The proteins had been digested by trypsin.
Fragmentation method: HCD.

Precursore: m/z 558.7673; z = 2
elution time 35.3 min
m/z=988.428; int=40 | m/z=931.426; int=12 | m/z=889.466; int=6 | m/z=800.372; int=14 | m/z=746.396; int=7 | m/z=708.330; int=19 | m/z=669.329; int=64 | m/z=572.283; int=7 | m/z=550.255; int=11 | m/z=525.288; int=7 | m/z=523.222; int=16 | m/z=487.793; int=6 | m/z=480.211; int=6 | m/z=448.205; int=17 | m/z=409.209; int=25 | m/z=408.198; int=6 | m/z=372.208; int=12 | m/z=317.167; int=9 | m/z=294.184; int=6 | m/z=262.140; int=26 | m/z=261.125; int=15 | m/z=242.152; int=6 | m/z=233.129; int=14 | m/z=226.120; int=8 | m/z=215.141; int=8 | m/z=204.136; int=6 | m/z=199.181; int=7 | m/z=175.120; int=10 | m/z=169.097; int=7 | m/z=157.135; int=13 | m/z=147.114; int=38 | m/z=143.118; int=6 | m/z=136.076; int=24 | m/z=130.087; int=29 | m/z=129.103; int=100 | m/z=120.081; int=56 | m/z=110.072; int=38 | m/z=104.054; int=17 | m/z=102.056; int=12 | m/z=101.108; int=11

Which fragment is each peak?
a1: 101.108
M immonium: 104.054
F immonium: 120.081
y1-H2O: 129.103
y1-NH3: 130.087
Y immonium: 136.076
y1: 147.114
b2-NH3: 169.097
internal-PY-CO: 233.129
internal-PY: 261.125
y2: 262.140
b3: 317.167
internal-PYF: 408.198
y3: 409.209
b4: 448.205
internal-PYFD: 523.222
p-NH3^2+: 550.255
y4: 572.283
y5: 669.329
b6: 708.330
y6: 800.372
y7: 931.426
y8: 988.428

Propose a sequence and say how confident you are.
KGMMPYFDK
Conf.: secure, 99%
Competing matches: none close

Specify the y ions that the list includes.
y1, y2, y3, y4, y5, y6, y7 and y8.